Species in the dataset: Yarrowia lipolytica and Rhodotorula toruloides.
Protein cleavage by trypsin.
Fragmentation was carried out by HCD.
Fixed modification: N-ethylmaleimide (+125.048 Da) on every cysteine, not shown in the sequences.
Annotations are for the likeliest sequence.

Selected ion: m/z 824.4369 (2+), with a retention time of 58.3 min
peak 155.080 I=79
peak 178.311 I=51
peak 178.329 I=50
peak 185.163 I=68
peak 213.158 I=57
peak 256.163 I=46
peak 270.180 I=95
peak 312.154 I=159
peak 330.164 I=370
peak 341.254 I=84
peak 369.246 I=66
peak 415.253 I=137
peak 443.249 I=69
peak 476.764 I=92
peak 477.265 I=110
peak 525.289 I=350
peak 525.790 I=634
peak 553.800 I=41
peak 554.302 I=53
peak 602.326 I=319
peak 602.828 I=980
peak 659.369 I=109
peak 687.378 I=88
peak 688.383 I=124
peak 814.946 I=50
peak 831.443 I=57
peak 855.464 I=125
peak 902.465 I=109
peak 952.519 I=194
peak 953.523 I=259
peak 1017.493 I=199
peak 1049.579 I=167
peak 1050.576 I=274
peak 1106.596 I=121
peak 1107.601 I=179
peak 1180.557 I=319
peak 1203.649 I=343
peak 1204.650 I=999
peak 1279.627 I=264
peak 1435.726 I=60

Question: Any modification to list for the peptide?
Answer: Yes, deamidation on N7.

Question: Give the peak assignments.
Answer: y7+ (831.443); y8+ (902.465); y9+ (1017.493); y10+ (1180.557); y11+ (1279.627); y13+ (1435.726); b2+ (213.158); b3+ (270.180); b4+ (369.246); a2+ (185.163); a4+ (341.254)

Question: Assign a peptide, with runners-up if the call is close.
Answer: IVGVVYN[Deamidated]ASNNELVR
Posterior probability: 98%

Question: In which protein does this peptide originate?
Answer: 40S ribosomal protein S8 (RHTO0S_10e04632g, A0A061BDN5, Rhodotorula toruloides), residues 78 to 92; the same sequence is also encoded elsewhere (other genes: 2).

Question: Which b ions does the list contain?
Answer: b2, b3 and b4.